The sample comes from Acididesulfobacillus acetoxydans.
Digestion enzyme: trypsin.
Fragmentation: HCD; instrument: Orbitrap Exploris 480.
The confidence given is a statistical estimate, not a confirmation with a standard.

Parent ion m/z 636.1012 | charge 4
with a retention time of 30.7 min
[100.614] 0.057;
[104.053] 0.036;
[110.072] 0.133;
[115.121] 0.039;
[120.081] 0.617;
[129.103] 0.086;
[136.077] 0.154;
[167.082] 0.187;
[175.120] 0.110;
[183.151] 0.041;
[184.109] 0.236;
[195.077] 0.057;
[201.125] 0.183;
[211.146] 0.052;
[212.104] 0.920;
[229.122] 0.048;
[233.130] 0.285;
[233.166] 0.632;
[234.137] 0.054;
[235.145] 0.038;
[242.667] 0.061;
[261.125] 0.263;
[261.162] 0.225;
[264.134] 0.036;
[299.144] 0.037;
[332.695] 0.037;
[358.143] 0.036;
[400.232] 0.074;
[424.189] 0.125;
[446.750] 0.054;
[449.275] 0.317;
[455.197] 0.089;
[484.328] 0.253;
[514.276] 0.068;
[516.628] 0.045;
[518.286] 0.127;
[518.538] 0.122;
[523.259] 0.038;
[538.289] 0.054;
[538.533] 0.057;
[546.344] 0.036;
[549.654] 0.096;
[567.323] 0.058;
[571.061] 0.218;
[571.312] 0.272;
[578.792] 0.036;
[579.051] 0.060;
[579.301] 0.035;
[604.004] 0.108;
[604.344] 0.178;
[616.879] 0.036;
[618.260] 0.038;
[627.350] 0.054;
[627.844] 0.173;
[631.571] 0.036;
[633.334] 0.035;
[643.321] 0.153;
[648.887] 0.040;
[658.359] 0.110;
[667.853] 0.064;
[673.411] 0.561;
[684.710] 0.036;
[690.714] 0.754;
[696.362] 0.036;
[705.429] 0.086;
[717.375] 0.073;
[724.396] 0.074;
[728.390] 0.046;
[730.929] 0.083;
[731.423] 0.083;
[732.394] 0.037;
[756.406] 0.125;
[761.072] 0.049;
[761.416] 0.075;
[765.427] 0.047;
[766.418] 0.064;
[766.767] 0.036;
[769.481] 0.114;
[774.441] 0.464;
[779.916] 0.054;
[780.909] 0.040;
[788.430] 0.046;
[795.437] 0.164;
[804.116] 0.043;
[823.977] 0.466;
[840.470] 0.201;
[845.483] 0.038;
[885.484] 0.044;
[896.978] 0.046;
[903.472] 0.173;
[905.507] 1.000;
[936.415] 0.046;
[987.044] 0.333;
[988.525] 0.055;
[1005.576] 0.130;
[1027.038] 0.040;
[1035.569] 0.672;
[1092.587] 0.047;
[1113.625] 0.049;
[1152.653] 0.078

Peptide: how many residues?
Length: 22 residues.

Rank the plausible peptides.
FLPNPYYVSDLRPLTGSHPLVR
Confidence: confident

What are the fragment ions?
110.072 is immonium H, 120.081 is immonium F, 136.077 is immonium Y, 175.120 is y1, 183.151 is internal LP-CO, 184.109 is internal PN-CO, 211.146 is internal LP, 212.104 is internal PN, 233.130 is internal PY-CO, 233.166 is a2, 242.667 is y4++, 261.125 is internal PY, 261.162 is b2, 424.189 is internal PYY, 449.275 is y12+++, 484.328 is y4, 516.628 is y14+++, 523.259 is internal PYYV, 549.654 is y15+++, 571.061 is y20++++, 571.312 is y20++++ isotope, 604.004 is y16+++, 604.344 is y16+++ isotope, 658.359 is y17+++, 673.411 is y12++, 690.714 is y18+++, 730.929 is y13++, 761.072 is y20+++, 774.441 is y14++, 823.977 is y15++, 905.507 is y16++, 987.044 is y17++, 1035.569 is y18++, 1092.587 is y19++
Probably mixed in: DIPDRVVPIFIENPQR, 3+, precursor 636.69. Ions: 400.232 is y3, 514.276 is y4, 643.321 is y5, 756.406 is y6, 795.437 is b7, 903.472 is y7, 1005.576 is b9, 1152.653 is b10